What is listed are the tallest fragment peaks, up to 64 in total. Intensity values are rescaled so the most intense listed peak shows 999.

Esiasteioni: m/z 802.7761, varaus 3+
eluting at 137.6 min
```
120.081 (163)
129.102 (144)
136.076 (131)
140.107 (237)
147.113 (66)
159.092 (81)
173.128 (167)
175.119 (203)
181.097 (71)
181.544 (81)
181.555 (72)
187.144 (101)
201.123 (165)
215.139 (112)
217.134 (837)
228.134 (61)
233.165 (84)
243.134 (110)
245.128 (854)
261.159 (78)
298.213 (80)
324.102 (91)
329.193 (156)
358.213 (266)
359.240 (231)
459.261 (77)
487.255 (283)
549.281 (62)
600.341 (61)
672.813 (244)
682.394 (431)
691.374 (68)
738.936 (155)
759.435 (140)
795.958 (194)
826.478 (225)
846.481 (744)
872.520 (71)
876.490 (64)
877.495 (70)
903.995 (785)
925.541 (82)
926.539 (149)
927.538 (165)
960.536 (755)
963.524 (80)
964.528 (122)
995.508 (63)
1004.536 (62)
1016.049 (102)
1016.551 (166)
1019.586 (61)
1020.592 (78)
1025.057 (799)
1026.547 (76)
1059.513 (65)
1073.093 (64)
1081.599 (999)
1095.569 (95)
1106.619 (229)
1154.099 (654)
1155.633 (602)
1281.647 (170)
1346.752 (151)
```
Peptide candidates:
1. PFLELDTNLPANRVPAGLEK(+56.03)R [very likely]
Calculated monoisotopic mass: 2405.3067 Da
Intensity explained: 64%
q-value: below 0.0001
Observed mass: 2405.306 Da
Order not shown by the fragments: P1-F2, P10-R13, P15-E19
Marked peaks: 120.081 = immonium F | 175.119 = y1 | 215.139 = int. LE-CO | 217.134 = a2 | 228.134 = int. NL | 233.165 = int. FL-CO | 243.134 = int. LE | 245.128 = b2 | 261.159 = int. FL | 358.213 = b3 | 359.240 = y2 | 459.261 = a4 | 487.255 = b4 | 600.341 = b5 | 682.394 = y12²⁺ | 738.936 = y13²⁺ | 795.958 = y14²⁺ | 826.478 = y7 | 846.481 = y15²⁺ | 903.995 = y16²⁺ | 925.541 = y8 | 960.536 = y17²⁺ | 1016.551 = y18-NH3²⁺ | 1025.057 = y18²⁺ | 1073.093 = y19-NH3²⁺ | 1081.599 = y19²⁺ | 1346.752 = y12-NH3

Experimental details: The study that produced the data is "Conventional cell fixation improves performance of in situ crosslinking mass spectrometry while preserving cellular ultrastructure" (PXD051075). Species in the dataset: Escherichia coli and Homo sapiens. The sample: strain: A549; material: cells; treatment: no fixation; dose: 1 mM labeling reagent; time: 30 min labeling; medium: Ham's F-12K with 10% FBS. The protease here was trypsin. Note that the data were acquired on Orbitrap Eclipse with HCD fragmentation.